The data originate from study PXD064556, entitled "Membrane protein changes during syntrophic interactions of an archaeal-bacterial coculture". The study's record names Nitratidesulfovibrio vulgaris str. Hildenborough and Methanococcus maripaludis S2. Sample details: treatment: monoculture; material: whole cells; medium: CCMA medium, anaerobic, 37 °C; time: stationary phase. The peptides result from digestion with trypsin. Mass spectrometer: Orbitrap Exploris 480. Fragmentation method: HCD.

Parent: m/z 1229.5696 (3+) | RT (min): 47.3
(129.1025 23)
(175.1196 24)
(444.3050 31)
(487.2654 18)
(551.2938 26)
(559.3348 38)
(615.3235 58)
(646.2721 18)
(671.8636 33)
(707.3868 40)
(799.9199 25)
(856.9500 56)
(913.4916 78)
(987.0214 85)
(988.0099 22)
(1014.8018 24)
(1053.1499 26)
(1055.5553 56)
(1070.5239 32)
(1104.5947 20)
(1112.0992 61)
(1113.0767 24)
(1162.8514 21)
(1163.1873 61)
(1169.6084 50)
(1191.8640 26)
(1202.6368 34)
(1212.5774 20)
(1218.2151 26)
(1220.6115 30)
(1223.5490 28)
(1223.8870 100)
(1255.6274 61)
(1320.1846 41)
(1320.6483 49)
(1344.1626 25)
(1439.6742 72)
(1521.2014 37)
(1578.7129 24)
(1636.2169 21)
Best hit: M(+15.99)FSDPFSTAGLVYDPSMTTGFRYEVLDVMEHK
Probability: 55%
Peak annotations:
(129.1025 23) <y1-H2O>
(175.1196 24) <?>
(444.3050 31) <?>
(487.2654 18) <?>
(551.2938 26) <?>
(559.3348 38) <?>
(615.3235 58) <?>
(646.2721 18) <?>
(671.8636 33) <?>
(707.3868 40) <?>
(799.9199 25) <?>
(856.9500 56) <?>
(913.4916 78) <?>
(987.0214 85) <?>
(988.0099 22) <?>
(1014.8018 24) <?>
(1053.1499 26) <?>
(1055.5553 56) <?>
(1070.5239 32) <y18++>
(1104.5947 20) <?>
(1112.0992 61) <?>
(1113.0767 24) <?>
(1162.8514 21) <?>
(1163.1873 61) <?>
(1169.6084 50) <?>
(1191.8640 26) <?>
(1202.6368 34) <?>
(1212.5774 20) <?>
(1218.2151 26) <?>
(1220.6115 30) <?>
(1223.5490 28) <precursor-H2O+++>
(1223.8870 100) <precursor-NH3+++>
(1255.6274 61) <?>
(1320.1846 41) <?>
(1320.6483 49) <?>
(1344.1626 25) <y23++>
(1439.6742 72) <?>
(1521.2014 37) <?>
(1578.7129 24) <?>
(1636.2169 21) <?>